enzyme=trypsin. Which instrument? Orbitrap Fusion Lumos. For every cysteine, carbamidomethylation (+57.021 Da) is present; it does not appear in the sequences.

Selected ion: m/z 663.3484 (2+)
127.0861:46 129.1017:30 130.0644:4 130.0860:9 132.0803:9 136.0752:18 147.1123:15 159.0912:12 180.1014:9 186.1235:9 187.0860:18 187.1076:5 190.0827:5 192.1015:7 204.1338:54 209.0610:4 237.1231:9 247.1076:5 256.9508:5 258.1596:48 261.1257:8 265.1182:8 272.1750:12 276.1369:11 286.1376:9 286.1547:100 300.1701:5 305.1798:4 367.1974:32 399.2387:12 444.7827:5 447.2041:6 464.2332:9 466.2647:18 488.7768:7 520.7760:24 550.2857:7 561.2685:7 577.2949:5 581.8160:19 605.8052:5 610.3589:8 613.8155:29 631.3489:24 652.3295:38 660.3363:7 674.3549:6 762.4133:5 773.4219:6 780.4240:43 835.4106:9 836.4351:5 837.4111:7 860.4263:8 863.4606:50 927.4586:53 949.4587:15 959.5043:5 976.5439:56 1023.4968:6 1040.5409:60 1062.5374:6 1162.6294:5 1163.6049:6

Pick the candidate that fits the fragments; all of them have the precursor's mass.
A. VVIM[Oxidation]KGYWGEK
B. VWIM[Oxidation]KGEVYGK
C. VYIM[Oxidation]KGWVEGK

Best fit: B

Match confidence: high, 99%
Assignments: 129.1017 = y1-H2O, 130.0860 = y1-NH3, 136.0752 = Imm-Y, 147.1123 = y1, 159.0912 = Imm-W, 186.1235 = y2-H2O, 187.1076 = y2-NH3, 204.1338 = y2, 258.1596 = a2, 261.1257 = IM[Oxidation] internal, 272.1750 = WI-CO internal, 276.1369 = M[Oxidation]K internal, 286.1376 = GEV internal, 286.1547 = b2, 300.1701 = WI internal, 367.1974 = y3, 399.2387 = b3, 447.2041 = WIM[Oxidation] internal, 464.2332 = y8(2+), 466.2647 = y4, 488.7768 = y9-CH4SO(2+), 520.7760 = y9(2+), 577.2949 = y5-H2O, 581.8160 = y10-CH4SO(2+), 613.8155 = y10(2+), 631.3489 = parent-CH4SO(2+), 652.3295 = y6, 762.4133 = y7-H2O, 780.4240 = y7, 860.4263 = b7, 863.4606 = y8-CH4SO, 927.4586 = y8, 959.5043 = b8, 976.5439 = y9-CH4SO, 1040.5409 = y9, 1162.6294 = y10-CH4SO
Likely co-fragmented peptide: YTINGEVGSTGTK [z=2] - 265.1182 = b2, 305.1798 = y3, 550.2857 = y6, 835.4106 = y9, 949.4587 = y10, 1062.5374 = y11